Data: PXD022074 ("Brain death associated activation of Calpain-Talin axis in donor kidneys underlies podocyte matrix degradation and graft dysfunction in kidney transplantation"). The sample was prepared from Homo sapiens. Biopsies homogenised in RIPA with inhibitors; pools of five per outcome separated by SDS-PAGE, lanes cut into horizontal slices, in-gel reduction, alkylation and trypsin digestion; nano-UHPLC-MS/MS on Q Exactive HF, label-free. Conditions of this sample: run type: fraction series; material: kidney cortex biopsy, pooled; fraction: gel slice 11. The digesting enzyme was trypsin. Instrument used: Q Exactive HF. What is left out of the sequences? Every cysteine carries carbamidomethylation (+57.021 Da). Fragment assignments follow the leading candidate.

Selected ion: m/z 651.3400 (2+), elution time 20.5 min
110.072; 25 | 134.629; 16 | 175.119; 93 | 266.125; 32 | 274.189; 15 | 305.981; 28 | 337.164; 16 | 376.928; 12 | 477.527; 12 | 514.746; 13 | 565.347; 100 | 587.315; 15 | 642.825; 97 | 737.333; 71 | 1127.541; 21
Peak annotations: y1 +R at 175.119 | y2 +V at 274.189 | y4 +YK at 565.347 | y9^2 at 587.315 | b3 +GAH at 266.125 | b4 +A at 337.164 | b7 +RED at 737.333 | b9^2 +YK at 514.746 | parent-NH3^2 at 642.825 | H immonium at 110.072
Ranking:
#1 GAHAREDYKVR, probability 99%
Modified residues: none | Molecular formula: C55H88N20O17 | Calculated mass: 1300.6636 Da | Intensity explained: 84% | Protein's organism: Homo sapiens